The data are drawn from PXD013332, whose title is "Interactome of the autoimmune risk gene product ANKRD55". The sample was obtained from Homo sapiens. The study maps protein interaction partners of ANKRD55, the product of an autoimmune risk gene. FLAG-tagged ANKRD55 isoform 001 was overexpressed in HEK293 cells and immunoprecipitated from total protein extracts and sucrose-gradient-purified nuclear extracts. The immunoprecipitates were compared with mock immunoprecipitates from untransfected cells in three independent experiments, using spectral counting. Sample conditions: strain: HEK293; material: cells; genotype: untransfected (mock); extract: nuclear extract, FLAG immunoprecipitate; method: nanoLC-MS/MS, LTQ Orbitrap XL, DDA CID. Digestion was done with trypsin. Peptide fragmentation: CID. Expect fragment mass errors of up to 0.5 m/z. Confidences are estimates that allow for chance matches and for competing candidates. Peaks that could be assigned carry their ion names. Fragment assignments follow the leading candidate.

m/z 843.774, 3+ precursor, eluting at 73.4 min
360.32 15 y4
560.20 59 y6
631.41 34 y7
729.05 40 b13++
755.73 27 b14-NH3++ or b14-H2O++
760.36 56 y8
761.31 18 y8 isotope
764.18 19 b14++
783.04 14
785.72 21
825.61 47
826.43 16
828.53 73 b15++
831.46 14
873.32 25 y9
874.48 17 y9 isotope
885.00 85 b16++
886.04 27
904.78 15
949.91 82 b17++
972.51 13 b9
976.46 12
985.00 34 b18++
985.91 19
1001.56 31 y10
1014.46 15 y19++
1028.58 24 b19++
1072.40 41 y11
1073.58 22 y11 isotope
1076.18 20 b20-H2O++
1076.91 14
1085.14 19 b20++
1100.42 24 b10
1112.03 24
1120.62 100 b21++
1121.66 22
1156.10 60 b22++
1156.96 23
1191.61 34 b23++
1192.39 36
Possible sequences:
* SLEGDLEDLKDQIAQLEASLAAAK via the M+1 peak | high
Chemical formula: C108H182N28O41 | Matched intensity: 76% | Residues whose order the peaks leave open: S1-D5, L6-L9, D11-I13